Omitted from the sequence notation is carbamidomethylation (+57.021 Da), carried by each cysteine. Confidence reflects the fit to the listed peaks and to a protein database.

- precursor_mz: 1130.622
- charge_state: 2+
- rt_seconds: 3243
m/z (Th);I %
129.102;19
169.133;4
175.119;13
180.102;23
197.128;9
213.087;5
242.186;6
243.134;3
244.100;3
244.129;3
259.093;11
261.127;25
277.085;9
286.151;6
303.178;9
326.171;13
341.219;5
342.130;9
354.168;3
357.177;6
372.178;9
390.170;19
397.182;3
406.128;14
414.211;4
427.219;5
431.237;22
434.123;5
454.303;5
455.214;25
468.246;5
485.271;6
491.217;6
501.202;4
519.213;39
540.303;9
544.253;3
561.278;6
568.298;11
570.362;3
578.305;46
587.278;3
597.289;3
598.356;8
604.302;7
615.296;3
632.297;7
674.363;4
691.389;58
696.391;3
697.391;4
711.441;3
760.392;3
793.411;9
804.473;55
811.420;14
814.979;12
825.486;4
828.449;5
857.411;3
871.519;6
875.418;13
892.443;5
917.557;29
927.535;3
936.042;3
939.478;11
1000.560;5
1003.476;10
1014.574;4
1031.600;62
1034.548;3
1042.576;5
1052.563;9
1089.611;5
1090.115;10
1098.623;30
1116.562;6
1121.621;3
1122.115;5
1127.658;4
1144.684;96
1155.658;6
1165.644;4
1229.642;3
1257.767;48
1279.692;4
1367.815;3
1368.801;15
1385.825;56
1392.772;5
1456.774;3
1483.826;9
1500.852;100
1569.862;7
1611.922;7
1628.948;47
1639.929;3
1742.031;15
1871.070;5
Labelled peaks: 1500.852 y12, 1144.684 y9, 1031.600 y8, 691.389 y5, 1385.825 y11, 804.473 y6, 1257.767 y10, 1628.948 y13, 578.305 y4, 519.213 b4, 1098.623 precursor-CH4SO²⁺, 917.557 y7, 455.214 b4-CH4SO, 261.127 b2, 431.237 y3, 390.170 b3, 1368.801 y11-NH3, 1742.031 y14, 811.420 b7-CH4SO, 406.128 internal M[Oxidation]EE, 875.418 b7, 175.119 y1, 326.171 b3-CH4SO, 814.979 y13²⁺, 568.298 b5-CH4SO, 939.478 b8-CH4SO, 259.093 internal EE, 1003.476 b8, 1052.563 b9-CH4SO, 197.128 b2-CH4SO, 303.178 y2, 372.178 internal EEL, 1483.826 y12-NH3, 277.085 internal M[Oxidation]E, 604.302 a5, 632.297 b5, 1569.862 b13, 1611.922 y13-NH3, 485.271 internal LKDQ, 1116.562 b9, 242.186 internal LK, 871.519 y14²⁺, 286.151 y2-NH3, 561.278 y4-NH3, 357.177 internal DQI, 491.217 a4, 454.303 internal ILNI, 1122.115 precursor-NH3²⁺, 1392.772 b12-CH4SO, 1000.560 y16²⁺, 1871.070 y15, 341.219 internal ILN, 674.363 y5-NH3, 414.211 y3-NH3, 501.202 b4-H2O, 1279.692 b11-CH4SO, 1165.644 b10-CH4SO, 1014.574 y8-NH3, 1127.658 y9-NH3, 696.391 b6-CH4SO, 1229.642 b10, 936.042 y15²⁺, 1121.621 precursor-H2O²⁺, 927.535 y15-NH3²⁺, 857.411 b7-H2O, 354.168 internal EEL-H2O, 1456.774 b12, 760.392 b6, 244.129 internal KD, 243.134 internal EL
Peptide: LM[Oxidation]EELKDQILNIILFQQR
Probability correct: 99%
Explained intensity: 87% | Bonds covered: 16 of 17 | Precursor neutral mass: 2259.229 Da | Order not fixed by the main ion series: L1-M2

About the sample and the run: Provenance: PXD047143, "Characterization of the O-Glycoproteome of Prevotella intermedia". Taxon: Prevotella intermedia ATCC 25611 = DSM 20706. Sample details: strain: ATCC 25611. Digestion protease: trypsin. What were the spectra measured on? Orbitrap Fusion Lumos.